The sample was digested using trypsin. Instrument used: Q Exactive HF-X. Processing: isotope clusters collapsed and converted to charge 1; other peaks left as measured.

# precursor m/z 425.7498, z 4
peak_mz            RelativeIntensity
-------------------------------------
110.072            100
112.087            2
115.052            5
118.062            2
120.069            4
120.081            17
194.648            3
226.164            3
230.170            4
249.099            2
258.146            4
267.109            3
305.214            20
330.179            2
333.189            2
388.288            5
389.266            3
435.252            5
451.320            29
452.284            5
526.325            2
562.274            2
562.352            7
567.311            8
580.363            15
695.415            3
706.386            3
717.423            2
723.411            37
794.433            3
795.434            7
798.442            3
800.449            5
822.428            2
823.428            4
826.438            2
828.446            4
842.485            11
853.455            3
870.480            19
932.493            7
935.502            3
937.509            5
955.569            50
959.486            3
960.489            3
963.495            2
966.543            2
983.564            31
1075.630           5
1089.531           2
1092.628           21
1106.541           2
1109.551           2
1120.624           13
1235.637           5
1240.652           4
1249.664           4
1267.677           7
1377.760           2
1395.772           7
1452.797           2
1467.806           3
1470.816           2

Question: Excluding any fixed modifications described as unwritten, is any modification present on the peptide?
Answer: Yes. To be listed: a TMTpro tag on the N-terminus and a TMTpro tag on K8.

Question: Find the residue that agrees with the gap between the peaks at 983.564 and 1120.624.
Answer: The match is histidine (H): gap 137.060, residue mass 137.059.

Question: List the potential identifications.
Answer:
1) [TMTpro]-FDRFLHEK[TMTpro], probability 0.99

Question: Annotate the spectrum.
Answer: 451.320 (y1), 226.164 (y1 2+), 580.363 (y2), 717.423 (y3), 452.284 (b1), 567.311 (b2), 723.411 (b3), 870.480 (b4), 983.564 (b5), 1120.624 (b6), 1249.664 (b7), 562.352 (y2-H2O), 706.386 (b3-NH3), 853.455 (b4-NH3), 966.543 (b5-NH3), 695.415 (a3), 842.485 (a4), 955.569 (a5), 1092.628 (a6), 249.099 (int(HE-H2O)), 267.109 (int(HE)), 110.072 (imm(H)), 112.087 (imm(R-NH3)), 120.081 (imm(F)), 305.214 (tag ion)